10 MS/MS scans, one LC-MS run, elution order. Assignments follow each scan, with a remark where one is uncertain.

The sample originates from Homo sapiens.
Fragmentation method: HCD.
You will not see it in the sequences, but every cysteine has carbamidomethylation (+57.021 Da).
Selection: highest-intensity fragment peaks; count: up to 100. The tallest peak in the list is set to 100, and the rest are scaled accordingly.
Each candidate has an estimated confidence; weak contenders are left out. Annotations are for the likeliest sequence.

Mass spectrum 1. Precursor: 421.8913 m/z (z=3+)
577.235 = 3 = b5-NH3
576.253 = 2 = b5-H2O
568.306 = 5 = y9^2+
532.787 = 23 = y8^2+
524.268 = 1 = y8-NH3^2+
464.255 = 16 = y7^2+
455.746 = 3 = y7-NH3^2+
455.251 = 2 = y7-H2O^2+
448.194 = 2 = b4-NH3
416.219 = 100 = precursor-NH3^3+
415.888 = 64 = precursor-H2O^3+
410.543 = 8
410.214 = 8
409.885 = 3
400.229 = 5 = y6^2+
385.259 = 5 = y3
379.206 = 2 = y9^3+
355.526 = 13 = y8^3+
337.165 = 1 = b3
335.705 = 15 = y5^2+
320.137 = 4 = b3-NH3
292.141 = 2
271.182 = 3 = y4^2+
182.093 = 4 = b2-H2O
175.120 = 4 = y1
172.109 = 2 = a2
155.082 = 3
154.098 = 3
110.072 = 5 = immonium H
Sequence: QAHQEERPIR (confidence 99%)
Chemical formula: C52H86N20O17
Precursor mass error: +3.2 ppm
Share of listed intensity explained: 91%
Backbone bonds with an ion: 8 of 9

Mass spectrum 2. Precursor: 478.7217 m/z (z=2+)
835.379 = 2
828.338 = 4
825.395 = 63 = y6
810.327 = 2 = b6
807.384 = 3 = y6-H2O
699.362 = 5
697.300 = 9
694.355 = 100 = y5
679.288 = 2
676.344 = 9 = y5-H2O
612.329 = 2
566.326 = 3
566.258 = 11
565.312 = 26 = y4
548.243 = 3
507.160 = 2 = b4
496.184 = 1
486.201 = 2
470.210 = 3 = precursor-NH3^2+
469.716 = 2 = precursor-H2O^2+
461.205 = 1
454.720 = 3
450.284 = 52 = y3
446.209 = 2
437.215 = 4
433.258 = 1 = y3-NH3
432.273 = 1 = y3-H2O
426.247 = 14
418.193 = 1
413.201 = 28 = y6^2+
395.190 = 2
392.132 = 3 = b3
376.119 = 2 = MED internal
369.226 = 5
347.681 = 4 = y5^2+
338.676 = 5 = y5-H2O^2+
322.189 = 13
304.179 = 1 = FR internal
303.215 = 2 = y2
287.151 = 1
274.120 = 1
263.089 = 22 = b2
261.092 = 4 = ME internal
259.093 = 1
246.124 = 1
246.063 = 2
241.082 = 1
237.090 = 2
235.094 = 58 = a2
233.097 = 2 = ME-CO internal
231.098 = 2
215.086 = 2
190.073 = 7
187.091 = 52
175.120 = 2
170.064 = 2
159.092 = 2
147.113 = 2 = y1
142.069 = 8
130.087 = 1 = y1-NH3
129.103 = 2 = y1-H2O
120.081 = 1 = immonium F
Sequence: MMEDFRK (confidence 99%)
Chemical formula: C40H65N11O12S2
Precursor mass error: +3.4 ppm
Share of listed intensity explained: 70%
Backbone bonds with an ion: 6 of 6
Probably co-isolated: EESWGPPR/2 at m/z 479.23, with 175.120: y1; 259.093: b2; 369.226: y3; 426.247: y4; 612.329: y5; 699.362: y6

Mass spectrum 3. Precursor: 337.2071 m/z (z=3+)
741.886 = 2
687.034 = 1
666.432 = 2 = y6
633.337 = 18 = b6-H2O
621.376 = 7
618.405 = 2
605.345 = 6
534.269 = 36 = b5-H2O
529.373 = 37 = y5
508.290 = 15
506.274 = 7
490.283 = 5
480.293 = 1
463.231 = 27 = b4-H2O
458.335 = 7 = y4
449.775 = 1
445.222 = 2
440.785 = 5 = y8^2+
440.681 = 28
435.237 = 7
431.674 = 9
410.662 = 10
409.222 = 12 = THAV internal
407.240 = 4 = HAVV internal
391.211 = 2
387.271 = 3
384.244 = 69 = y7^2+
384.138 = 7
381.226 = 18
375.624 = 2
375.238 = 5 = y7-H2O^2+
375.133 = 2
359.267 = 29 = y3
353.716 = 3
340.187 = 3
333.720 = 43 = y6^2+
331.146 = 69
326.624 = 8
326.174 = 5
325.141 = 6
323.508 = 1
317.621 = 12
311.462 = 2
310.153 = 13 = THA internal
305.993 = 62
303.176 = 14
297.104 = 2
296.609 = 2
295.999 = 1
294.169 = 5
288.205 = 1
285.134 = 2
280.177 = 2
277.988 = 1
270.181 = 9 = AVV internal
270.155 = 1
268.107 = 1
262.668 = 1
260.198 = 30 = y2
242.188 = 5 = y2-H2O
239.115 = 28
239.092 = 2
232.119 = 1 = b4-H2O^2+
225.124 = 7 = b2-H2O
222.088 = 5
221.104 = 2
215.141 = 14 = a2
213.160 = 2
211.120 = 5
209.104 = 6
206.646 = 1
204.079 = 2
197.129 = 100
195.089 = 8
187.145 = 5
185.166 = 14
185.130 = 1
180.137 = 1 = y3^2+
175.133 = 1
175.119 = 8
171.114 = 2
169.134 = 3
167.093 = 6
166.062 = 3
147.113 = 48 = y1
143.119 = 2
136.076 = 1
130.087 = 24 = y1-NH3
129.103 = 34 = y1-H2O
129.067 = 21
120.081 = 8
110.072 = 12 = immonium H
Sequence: EITHAVVIK (confidence 99%)
Chemical formula: C46H80N12O13
Precursor mass error: +2.7 ppm
Share of listed intensity explained: 46%
Backbone bonds with an ion: 8 of 8

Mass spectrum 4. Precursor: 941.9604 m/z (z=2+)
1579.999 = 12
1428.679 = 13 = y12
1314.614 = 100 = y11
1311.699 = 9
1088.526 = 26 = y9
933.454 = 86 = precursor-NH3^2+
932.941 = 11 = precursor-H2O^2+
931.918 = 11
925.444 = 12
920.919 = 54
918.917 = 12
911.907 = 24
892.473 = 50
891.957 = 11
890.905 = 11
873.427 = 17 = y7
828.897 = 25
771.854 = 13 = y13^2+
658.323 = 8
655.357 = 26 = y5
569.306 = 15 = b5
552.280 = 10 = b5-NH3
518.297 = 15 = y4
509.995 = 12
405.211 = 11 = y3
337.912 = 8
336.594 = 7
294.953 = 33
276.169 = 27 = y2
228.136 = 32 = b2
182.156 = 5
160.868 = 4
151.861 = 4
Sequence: INLNNPESQSMHLETR (confidence 99%)
Chemical formula: C77H127N25O28S
Precursor mass error: +3.2 ppm
Share of listed intensity explained: 56%
Backbone bonds with an ion: 10 of 15

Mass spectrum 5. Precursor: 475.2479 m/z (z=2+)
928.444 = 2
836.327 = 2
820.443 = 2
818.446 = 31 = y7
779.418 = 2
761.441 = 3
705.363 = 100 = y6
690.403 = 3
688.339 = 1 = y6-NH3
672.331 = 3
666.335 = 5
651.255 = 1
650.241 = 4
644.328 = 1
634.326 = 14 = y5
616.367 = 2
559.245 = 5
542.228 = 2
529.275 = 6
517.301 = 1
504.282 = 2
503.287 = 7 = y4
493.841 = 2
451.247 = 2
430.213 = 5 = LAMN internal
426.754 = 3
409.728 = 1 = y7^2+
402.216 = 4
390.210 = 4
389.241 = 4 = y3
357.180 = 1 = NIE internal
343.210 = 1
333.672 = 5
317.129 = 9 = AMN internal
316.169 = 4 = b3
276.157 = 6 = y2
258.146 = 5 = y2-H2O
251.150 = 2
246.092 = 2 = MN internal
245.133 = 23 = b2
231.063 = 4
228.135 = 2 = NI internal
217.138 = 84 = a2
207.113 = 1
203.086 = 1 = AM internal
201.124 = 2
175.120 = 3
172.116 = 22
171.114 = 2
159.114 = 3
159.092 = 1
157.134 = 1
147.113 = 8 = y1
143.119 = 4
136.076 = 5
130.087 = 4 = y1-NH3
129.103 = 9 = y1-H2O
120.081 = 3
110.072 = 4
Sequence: MLAMNIEK (confidence 99%)
Chemical formula: C40H72N10O12S2
Precursor mass error: +4.2 ppm
Share of listed intensity explained: 72%
Backbone bonds with an ion: 7 of 7

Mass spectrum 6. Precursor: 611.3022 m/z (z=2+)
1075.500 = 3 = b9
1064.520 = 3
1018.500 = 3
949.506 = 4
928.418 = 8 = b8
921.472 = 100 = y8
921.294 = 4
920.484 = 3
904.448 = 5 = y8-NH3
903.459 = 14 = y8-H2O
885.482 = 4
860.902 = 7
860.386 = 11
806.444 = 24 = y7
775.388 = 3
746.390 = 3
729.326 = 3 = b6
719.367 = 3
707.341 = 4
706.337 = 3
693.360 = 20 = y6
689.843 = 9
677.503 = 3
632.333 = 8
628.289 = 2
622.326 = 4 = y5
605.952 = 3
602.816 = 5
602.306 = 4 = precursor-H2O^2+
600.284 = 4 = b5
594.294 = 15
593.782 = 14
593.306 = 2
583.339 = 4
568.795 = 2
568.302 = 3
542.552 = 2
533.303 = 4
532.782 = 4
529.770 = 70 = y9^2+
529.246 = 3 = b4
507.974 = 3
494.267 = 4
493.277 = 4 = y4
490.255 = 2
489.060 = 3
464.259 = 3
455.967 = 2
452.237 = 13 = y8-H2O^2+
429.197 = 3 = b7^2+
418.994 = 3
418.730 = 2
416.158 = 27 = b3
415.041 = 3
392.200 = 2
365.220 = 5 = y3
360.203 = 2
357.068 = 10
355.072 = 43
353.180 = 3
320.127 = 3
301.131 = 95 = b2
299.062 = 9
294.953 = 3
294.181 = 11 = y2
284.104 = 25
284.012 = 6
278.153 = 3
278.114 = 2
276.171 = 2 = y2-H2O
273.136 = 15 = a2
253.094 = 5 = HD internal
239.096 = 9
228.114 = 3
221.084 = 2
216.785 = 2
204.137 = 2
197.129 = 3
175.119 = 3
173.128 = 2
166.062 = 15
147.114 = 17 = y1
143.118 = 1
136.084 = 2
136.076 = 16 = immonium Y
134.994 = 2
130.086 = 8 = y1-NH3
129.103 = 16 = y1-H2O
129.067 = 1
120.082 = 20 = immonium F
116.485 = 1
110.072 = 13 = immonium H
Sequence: YHDIAQ[+0.9840]QAFK (confidence 90%); else YHDIAQQ[+0.9840]AFK (confidence 5%)
Chemical formula: C56H80N14O17
Precursor mass error: +5.9 ppm
Share of listed intensity explained: 63%
Backbone bonds with an ion: 9 of 9

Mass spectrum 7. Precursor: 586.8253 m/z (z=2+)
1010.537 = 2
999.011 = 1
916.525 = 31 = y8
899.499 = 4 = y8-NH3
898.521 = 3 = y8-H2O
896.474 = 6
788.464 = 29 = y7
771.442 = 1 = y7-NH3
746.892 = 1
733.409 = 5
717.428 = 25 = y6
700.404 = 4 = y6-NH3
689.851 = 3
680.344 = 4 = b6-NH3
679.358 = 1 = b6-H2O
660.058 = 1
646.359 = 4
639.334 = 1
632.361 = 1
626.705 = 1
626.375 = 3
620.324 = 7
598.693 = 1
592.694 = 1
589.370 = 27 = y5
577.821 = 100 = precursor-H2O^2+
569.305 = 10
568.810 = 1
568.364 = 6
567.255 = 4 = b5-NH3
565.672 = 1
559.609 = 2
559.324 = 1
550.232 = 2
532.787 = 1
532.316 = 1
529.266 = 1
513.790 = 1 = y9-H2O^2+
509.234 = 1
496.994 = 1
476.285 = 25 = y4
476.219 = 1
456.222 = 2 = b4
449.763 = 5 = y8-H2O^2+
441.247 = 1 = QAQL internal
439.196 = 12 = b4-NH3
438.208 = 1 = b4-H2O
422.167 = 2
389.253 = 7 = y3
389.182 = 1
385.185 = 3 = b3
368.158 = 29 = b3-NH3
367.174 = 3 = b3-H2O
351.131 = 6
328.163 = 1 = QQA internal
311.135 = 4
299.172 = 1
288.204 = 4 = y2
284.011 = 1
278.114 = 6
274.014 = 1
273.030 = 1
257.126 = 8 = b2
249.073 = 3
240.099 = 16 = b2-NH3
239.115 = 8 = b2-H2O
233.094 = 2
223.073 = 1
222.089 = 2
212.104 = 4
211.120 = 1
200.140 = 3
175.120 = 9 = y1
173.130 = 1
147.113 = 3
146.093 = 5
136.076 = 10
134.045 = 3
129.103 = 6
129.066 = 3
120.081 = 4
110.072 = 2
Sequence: QQQAQLSTIR (confidence 99%)
Chemical formula: C48H85N17O17
Precursor mass error: +4.4 ppm
Share of listed intensity explained: 72%
Backbone bonds with an ion: 8 of 9

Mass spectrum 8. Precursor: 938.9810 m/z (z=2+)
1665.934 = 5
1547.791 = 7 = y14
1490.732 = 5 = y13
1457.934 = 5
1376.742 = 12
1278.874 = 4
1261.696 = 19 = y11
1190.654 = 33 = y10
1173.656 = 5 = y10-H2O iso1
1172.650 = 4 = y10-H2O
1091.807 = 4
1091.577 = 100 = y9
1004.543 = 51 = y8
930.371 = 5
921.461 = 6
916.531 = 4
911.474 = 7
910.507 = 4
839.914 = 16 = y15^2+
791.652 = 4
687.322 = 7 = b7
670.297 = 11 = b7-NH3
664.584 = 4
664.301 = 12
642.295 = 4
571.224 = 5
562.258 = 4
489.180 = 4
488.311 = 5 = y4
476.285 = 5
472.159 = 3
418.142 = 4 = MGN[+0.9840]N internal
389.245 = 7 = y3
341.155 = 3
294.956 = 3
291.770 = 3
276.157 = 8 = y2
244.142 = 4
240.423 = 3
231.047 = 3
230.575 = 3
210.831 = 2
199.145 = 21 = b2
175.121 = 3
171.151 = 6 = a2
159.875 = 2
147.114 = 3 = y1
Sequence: VVMGN[+0.9840]NAVSPYQQVIEK (confidence 75%); else VVMGNN[+0.9840]AVSPYQQVIEK (confidence 25%)

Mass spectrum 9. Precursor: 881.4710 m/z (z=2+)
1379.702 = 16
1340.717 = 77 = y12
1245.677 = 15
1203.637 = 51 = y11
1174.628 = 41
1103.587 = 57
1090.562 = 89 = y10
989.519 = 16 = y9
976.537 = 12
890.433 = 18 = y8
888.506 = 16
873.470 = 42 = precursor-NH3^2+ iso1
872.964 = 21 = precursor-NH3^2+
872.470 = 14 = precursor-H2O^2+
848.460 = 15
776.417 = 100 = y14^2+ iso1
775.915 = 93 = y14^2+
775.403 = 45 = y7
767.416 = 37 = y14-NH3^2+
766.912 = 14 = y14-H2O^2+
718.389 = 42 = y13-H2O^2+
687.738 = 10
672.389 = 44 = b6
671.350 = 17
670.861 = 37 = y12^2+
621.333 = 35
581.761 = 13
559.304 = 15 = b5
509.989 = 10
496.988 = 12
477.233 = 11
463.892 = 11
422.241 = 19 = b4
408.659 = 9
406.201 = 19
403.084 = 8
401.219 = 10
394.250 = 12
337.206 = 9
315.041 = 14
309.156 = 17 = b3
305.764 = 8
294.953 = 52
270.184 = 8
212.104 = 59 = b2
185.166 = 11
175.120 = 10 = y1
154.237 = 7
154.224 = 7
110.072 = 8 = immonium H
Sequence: PNPIHLTVDTSLQNGR (confidence 99%)
Chemical formula: C75H124N24O25
Precursor mass error: +6.0 ppm
Share of listed intensity explained: 65%
Backbone bonds with an ion: 9 of 15

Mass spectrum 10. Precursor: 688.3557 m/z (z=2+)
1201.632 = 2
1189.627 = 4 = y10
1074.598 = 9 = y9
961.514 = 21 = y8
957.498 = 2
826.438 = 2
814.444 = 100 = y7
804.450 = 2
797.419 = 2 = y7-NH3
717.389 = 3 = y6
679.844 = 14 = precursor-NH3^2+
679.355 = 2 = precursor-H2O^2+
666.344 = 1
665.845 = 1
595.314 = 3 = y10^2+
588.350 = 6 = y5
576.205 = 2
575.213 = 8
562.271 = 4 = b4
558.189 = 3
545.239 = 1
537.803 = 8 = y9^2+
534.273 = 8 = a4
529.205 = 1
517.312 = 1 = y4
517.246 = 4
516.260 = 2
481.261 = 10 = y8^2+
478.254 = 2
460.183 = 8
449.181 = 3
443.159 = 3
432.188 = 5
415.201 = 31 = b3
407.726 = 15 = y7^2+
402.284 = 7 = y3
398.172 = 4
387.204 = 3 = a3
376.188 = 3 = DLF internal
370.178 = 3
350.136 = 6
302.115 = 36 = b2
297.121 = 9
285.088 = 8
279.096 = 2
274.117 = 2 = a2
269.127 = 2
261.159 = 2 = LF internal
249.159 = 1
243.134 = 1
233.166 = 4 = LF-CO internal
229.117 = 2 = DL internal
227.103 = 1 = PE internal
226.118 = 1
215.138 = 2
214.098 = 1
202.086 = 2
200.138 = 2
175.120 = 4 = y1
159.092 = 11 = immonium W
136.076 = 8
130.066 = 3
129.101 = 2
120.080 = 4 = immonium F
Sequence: WDLFPEADKVR (confidence 99%)
Chemical formula: C64H94N16O18
Precursor mass error: +2.6 ppm
Share of listed intensity explained: 75%
Backbone bonds with an ion: 9 of 10